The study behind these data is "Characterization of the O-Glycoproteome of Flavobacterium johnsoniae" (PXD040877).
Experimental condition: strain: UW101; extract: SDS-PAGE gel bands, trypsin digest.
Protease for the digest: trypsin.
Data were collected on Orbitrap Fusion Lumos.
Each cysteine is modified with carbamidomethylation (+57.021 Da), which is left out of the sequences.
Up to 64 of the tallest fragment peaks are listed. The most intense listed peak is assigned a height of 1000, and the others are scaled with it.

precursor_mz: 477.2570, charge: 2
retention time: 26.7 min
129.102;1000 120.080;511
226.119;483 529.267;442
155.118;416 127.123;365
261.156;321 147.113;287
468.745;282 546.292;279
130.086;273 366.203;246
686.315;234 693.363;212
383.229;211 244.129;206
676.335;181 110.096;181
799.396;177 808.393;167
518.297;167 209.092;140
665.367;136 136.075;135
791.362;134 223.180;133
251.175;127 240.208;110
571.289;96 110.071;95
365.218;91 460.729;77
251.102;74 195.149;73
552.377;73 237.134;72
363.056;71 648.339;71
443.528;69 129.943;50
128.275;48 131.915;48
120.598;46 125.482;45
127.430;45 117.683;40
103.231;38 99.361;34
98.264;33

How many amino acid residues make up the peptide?
It contains 7 residues.

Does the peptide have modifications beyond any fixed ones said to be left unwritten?
Yes, record an acetaldehyde adduct on the N-terminus.

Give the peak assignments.
y1+ (147.113), y2+ (261.156), y4+ (571.289), y5+ (686.315), y6+ (799.396), b1+ (155.118), b3+ (383.229), b4+ (546.292), b5+ (693.363), y1-H2O+ (129.102), y1-NH3+ (130.086), y2-NH3+ (244.129), b2-NH3+ (251.175), b3-H2O+ (365.218), b3-NH3+ (366.203), b4-NH3+ (529.267), b5-NH3+ (676.335), a1+ (127.123), a2+ (240.208), a4+ (518.297), a5+ (665.367), precursor-NH3++ (468.745), Imm-F (120.080), Imm-Y (136.075)

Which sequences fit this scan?
[+26.0157]-KIDYFNK (0.90)

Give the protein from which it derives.
YD repeat protein (Fjoh_2667, A5FDH9), residues 760 to 766.

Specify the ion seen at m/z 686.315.
The signal at m/z 686.315 corresponds to y5+, namely the last 5 residues (DYFNK), charge 1+.